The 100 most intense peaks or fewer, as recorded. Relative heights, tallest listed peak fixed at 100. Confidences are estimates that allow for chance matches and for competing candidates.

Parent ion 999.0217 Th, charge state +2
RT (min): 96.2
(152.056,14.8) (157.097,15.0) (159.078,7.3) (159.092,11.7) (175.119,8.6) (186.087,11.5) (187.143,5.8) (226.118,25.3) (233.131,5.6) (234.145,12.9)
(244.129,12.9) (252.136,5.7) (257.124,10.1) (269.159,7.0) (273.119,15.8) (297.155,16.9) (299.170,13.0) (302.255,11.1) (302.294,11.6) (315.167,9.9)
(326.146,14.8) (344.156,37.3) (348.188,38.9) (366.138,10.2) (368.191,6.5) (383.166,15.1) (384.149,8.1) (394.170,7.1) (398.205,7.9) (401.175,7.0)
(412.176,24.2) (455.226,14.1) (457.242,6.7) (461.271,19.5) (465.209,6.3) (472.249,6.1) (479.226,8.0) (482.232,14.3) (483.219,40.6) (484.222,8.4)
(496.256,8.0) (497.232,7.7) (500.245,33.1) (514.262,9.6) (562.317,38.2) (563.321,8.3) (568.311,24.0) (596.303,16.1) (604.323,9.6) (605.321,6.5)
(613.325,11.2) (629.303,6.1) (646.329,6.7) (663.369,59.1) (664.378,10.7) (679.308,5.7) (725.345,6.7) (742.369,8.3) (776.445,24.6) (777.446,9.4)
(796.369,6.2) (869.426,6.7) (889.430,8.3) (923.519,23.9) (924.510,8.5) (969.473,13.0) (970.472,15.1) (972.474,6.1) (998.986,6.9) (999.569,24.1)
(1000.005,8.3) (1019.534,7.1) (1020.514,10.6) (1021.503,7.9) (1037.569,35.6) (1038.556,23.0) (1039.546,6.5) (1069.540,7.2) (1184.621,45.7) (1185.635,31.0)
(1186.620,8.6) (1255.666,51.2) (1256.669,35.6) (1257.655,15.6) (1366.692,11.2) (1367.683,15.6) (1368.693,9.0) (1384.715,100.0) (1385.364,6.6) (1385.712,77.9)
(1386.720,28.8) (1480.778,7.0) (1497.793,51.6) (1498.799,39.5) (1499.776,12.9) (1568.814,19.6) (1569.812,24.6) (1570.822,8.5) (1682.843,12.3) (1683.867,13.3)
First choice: GVSANAIEAFNFLTTLNSK
Estimated probability: 99%
Next best: n/a
Modifications: none | Mass error: +1.1 ppm | Intensity explained: 72% | From protein: Uncharacterized protein (Esi_0474_0004, D7G2F4) | Position in protein: 70-88 | Residues whose order the peaks leave open: G1-V2, S18-K19
Fragment assignments: {"234.145": "y2", "348.188": "y3", "461.271": "y4", "562.317": "y5", "663.369": "y6", "776.445": "y7", "923.519": "y8", "1037.569": "y9", "1184.621": "y10", "1255.666": "y11", "1384.715": "y12", "1497.793": "y13", "1568.814": "y14", "1682.843": "y15", "157.097": "b2", "244.129": "b3", "315.167": "b4", "500.245": "b6", "613.325": "b7", "742.369": "b8", "646.329": "y6-NH3", "1019.534": "y9-H2O", "1020.514": "y9-NH3", "1366.692": "y12-H2O", "1367.683": "y12-NH3", "1480.778": "y13-NH3", "226.118": "b3-H2O", "297.155": "b4-H2O", "412.176": "b5-NH3", "482.232": "b6-H2O", "483.219": "b6-NH3", "596.303": "b7-NH3", "725.345": "b8-NH3", "796.369": "b9-NH3", "472.249": "a6", "159.078": "internal SA", "186.087": "internal AN", "257.124": "internal ANA", "273.119": "internal SAN", "299.170": "internal NAI", "344.156": "internal SANA", "484.222": "b6-NH3 M+1", "563.321": "y5 M+1", "664.378": "y6 M+1", "777.446": "y7 M+1", "1185.635": "y10 M+1", "1256.669": "y11 M+1", "1368.693": "y12-NH3 M+1", "1385.712": "y12 M+1", "1386.720": "y12 M+2", "1498.799": "y13 M+1", "1569.812": "y14 M+1", "1570.822": "y14 M+2"}

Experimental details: Sample origin: Ectocarpus siliculosus. The sample: strain: Ec32; material: histones from isolated nuclei; extract: acid-extracted histones, SDS-PAGE gel band, protease digest. Peptides were generated by digestion with trypsin. Acquisition details: instrument Q Exactive HF-X, fragmentation HCD.